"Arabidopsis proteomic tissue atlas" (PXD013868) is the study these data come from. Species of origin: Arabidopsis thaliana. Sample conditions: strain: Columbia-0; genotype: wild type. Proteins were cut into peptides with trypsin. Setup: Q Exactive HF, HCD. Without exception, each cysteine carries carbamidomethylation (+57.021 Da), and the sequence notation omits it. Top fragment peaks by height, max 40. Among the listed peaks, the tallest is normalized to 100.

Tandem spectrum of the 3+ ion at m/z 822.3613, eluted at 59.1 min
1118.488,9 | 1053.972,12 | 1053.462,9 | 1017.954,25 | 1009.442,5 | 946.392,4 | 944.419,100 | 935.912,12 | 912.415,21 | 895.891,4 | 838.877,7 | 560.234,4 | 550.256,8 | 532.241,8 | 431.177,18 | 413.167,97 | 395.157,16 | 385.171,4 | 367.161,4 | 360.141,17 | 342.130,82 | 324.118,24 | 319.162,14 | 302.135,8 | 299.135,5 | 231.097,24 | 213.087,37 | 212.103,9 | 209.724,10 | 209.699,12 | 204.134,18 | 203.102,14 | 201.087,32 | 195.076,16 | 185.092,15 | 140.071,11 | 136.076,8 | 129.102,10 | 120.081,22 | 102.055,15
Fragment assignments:
204.134  y2
319.162  y3
946.392  y8
838.877  y15 2+
895.891  y16 2+
944.419  y17 2+
1017.954  y18 2+
1053.462  y19 2+
231.097  b2
360.141  b3
431.177  b4
1009.442  b18 2+
129.102  y1-H2O
302.135  y3-NH3
912.415  y17-CH4SO 2+
935.912  y17-NH3 2+
213.087  b2-H2O
342.130  b3-H2O
413.167  b4-H2O
560.234  b5-H2O
102.055  a1
203.102  a2
201.087  int(EA)
212.103  int(PN)
299.135  int(PNS)
120.081  imm. F
136.076  imm. Y
1053.972  y19 2+ M+1
Top candidate: ETEAFPNSTEGLKDSYM[Oxidation]TEDGK
Assignment confidence: probable, 90%
PTMs: oxidation on M17; Calculated mass: 2464.0588 Da; Share of listed intensity explained: 82%; Backbone bonds with an ion: 10 of 21; Observed mass: 2464.062 Da